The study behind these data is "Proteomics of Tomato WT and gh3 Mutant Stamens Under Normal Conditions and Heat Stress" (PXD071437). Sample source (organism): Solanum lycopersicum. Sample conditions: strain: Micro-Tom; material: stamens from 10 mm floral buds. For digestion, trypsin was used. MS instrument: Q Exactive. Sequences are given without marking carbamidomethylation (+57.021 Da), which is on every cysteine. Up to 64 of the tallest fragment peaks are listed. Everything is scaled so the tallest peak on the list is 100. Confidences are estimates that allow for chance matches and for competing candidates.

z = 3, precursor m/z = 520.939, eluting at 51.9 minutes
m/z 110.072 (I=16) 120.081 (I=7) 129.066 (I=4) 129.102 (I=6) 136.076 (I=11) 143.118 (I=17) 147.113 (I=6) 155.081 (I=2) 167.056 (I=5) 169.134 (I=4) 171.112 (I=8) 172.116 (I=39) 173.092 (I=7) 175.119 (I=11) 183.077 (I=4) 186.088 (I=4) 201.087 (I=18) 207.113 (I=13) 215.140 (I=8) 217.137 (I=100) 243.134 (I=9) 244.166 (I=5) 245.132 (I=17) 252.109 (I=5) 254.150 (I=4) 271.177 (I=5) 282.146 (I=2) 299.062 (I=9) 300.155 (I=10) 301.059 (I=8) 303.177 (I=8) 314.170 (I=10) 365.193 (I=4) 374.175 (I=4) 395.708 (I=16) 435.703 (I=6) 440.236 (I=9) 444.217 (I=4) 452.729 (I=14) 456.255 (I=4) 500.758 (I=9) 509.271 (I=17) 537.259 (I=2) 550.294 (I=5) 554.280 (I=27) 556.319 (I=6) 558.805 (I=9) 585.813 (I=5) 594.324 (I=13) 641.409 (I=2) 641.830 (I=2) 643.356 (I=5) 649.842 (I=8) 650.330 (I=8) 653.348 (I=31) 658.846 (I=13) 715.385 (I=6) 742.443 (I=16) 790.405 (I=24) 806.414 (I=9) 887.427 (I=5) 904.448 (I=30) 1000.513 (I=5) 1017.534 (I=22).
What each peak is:
| m/z | ion |
|---|---|
| 175.119 | y1 +R |
| 303.177 | y3 +GA |
| 440.236 | y4 +H |
| 554.280 | y5 +N |
| 653.348 | y6 +V |
| 790.405 | y7 +H |
| 395.708 | y7++ |
| 904.448 | y8 +N |
| 452.729 | y8++ |
| 1017.534 | y9 +L |
| 509.271 | y9++ |
| 558.805 | y10++ +V |
| 594.324 | y11++ +A |
| 658.846 | y12++ +E |
| 715.385 | y13++ +L |
| 245.132 | b2 +ML |
| 374.175 | b3 +E |
| 537.259 | y5-NH3 |
| 887.427 | y8-NH3 |
| 444.217 | y8-NH3++ |
| 1000.513 | y9-NH3 |
| 500.758 | y9-NH3++ |
| 550.294 | y10-NH3++ |
| 585.813 | y11-NH3++ |
| 649.842 | y12-H2O++ |
| 650.330 | y12-NH3++ |
| 217.137 | a2 |
| 129.066 | GA internal |
| 143.118 | AV-CO internal |
| 171.112 | AV internal |
| 173.092 | EA-CO internal |
| 183.077 | EA-H2O internal |
| 201.087 | EA internal |
| 215.140 | LE-CO internal |
| 243.134 | LE internal |
| 252.109 | NH internal |
| 282.146 | EAV-H2O internal |
| 300.155 | EAV internal |
| 314.170 | LEA internal |
| 365.193 | LNH internal |
| 110.072 | immonium H |
Peptide call: MLEAVLNHVNHGAR
Estimated probability: 0.99
Molecular formula: C66H109N23O19S | Calculated monoisotopic mass: 1559.7991 Da | Bonds covered: 12 of 13 | Protein: Enoyl reductase (ER) domain-containing protein (LOC101244392, A0A3Q7HD58) | Taxon: Solanum lycopersicum | Residues the ladder does not order: G12-A13